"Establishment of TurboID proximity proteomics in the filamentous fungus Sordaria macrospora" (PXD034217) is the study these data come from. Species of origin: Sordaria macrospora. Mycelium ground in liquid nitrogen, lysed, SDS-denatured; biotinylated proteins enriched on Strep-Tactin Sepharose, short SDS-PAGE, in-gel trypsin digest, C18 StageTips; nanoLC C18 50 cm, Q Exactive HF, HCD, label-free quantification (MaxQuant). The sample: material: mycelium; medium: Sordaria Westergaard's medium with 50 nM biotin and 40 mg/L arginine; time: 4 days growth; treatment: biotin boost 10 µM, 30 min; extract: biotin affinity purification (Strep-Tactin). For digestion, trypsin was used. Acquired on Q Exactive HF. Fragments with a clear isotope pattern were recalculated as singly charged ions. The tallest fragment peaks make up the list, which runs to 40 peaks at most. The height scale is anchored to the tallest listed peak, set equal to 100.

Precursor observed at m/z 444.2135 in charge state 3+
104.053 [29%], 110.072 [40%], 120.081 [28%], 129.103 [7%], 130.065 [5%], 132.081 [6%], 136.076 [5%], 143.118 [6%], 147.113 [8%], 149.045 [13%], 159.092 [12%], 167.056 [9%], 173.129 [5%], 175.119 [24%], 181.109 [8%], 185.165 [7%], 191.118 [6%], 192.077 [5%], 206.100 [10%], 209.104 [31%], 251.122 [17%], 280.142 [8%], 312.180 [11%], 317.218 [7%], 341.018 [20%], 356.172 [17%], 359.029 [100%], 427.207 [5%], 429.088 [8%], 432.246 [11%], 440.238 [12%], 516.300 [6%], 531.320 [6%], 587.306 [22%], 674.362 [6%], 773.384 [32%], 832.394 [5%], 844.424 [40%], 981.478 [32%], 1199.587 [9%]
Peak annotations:
- 175.119: y1 +R
- 312.180: y2 +H
- 440.238: y3 +Q
- 587.306: y4 +F
- 773.384: y5 +W
- 844.424: y6 +A
- 981.478: y7 +H
- 1199.587: y9 +FA
- 251.122: a2
- 181.109: internal-AH-CO
- 209.104: internal-AH
- 280.142: internal-AHA
- 356.172: internal-FAH
- 427.207: internal-FAHA
- 104.053: immonium M
- 110.072: immonium H
- 120.081: immonium F
- 159.092: immonium W
Sequence: MFAHAWFQHR
How sure: high, 99%
Chemical formula: C63H83N19O12S
Calculated monoisotopic mass: 1329.6189 Da
Mass error: -0.2 ppm
Backbone bonds with an ion: 8 of 9